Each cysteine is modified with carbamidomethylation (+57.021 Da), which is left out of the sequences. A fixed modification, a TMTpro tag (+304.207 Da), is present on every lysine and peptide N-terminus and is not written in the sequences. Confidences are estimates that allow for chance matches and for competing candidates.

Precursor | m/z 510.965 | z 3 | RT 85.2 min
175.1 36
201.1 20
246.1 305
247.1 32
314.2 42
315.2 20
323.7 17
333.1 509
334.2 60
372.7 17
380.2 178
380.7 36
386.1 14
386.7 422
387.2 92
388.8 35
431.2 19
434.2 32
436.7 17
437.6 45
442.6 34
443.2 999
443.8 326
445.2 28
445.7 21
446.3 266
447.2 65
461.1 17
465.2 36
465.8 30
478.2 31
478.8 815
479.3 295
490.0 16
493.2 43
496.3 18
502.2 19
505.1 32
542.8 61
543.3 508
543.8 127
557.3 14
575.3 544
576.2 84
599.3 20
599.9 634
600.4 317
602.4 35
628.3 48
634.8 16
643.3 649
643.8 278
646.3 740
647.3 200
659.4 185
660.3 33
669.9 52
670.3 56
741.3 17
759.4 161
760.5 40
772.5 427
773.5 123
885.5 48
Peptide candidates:
  EPAGLLAELSAR 99%
Modified residues: only the fixed ones
Share of listed intensity explained: 74%
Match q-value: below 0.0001
Precursor neutral mass: 1529.873 Da
Stretches of unproven order: E1-A3
Assignments:
  175.1 y1
  246.1 y2
  333.1 y3
  380.2 y7(2+)
  387.2 b5(2+)
  443.2 b6(2+)
  446.3 y4
  447.2 y4 isotope
  465.2 y9(2+)
  478.8 b7(2+)
  543.3 b8(2+)
  575.3 y5
  576.2 y5 isotope
  599.9 b9(2+)
  602.4 b3
  643.3 b10(2+)
  646.3 y6
  647.3 y6 isotope
  659.4 b4
  660.3 b4 isotope
  669.9 b11-H2O(2+)
  759.4 y7
  760.5 y7 isotope
  772.5 b5
  773.5 b5 isotope
  885.5 b6

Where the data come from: Source species: Streptomyces formicae. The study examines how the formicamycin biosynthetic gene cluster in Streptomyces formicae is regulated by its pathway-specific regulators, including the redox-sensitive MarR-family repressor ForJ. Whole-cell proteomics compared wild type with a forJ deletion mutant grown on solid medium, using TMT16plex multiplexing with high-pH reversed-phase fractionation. Digested with trypsin. Instrument: Orbitrap Eclipse; fragmentation: CID. Fragment masses are of low resolution, good to about 0.5 m/z.